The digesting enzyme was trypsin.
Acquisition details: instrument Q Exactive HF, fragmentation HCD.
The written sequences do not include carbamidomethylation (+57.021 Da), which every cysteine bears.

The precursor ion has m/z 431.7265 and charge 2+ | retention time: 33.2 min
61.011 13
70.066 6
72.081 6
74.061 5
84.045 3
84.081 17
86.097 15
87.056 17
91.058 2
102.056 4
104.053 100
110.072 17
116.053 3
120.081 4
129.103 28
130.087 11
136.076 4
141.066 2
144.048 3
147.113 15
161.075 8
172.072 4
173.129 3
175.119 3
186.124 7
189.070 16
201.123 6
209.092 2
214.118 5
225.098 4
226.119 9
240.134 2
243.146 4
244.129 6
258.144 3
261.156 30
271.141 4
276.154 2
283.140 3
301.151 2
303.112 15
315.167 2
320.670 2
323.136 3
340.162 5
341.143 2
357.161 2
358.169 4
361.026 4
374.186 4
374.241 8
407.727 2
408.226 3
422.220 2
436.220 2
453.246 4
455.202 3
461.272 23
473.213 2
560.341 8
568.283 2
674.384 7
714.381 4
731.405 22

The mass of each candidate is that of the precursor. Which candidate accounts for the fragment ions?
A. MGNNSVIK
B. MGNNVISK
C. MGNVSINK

MGNVSINK (C).

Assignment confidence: near certain, 99%
Ions assigned:
72.081 → imm V
84.081 → imm K-NH3
86.097 → imm L/I
87.056 → imm N
104.053 → imm M
129.103 → y_1-H2O
130.087 → y_1-NH3
147.113 → y_1
161.075 → a_2
172.072 → internal GN
173.129 → internal SI-CO
186.124 → internal NV-CO
189.070 → b_2
201.123 → internal SI
214.118 → internal NV
243.146 → y_2-H2O
244.129 → y_2-NH3
261.156 → y_2
271.141 → internal GNV
283.140 → internal NVS-H2O
301.151 → internal NVS
303.112 → b_3
315.167 → internal SIN
374.241 → y_3
461.272 → y_4
560.341 → y_5
674.384 → y_6
714.381 → y_7-NH3
731.405 → y_7